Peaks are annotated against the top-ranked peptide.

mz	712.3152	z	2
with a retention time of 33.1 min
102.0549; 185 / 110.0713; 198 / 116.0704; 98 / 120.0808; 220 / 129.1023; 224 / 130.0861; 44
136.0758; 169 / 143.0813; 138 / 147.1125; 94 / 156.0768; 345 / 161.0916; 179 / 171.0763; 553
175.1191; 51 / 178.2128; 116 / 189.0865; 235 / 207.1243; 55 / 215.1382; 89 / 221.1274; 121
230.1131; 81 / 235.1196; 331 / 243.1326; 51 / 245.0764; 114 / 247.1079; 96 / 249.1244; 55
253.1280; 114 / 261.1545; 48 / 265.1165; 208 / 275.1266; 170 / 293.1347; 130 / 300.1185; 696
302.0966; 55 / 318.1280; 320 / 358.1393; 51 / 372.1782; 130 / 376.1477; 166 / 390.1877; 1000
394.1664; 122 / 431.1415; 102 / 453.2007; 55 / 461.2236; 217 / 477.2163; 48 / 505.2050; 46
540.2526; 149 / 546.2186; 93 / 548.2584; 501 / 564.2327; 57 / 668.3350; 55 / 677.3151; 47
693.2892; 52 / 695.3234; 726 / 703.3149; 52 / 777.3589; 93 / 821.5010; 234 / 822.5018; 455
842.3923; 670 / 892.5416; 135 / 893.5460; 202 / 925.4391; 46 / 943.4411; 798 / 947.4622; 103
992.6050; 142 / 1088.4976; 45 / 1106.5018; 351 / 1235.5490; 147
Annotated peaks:
y1	156.0768
y2	293.1347
y3	390.1877
y4	461.2236
y5	548.2584
y6	695.3234
y7	842.3923
y8	943.4411
y9	1106.5018
y10	1235.5490
b2	189.0865
b3	318.1280
y2-H2O	275.1266
y3-H2O	372.1782
y6-H2O	677.3151
y9-H2O	1088.4976
b2-H2O	171.0763
b3-H2O	300.1185
b5-H2O	564.2327
a2	161.0916
prec-H2O^2+	703.3149
internal PH-CO	207.1243
internal TF-CO	221.1274
internal PH	235.1196
internal YT-H2O	247.1079
internal TF	249.1244
internal YT	265.1165
internal TEY-H2O	376.1477
internal TEY	394.1664
imm(E)	102.0549
imm(H)	110.0713
imm(F)	120.0808
imm(Y)	136.0758
Ranked matches:
1) STEYTFFSAPHH	99%
Elemental formula: C66H86N16O20
Calculated monoisotopic mass: 1422.6204 Da
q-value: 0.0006
Observed mass: 1422.616 Da
Peptide ends: one end was not made by the enzyme
Residues whose order the peaks leave open: S1-T2

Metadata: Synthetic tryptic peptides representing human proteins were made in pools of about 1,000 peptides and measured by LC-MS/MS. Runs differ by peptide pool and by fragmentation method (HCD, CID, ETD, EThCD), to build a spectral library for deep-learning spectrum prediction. Conditions of this sample: run type: standard; material: synthetic tryptic peptide pool. Instrument: Orbitrap Fusion ETD (fragmentation by HCD). Sample: chemically synthesised peptides.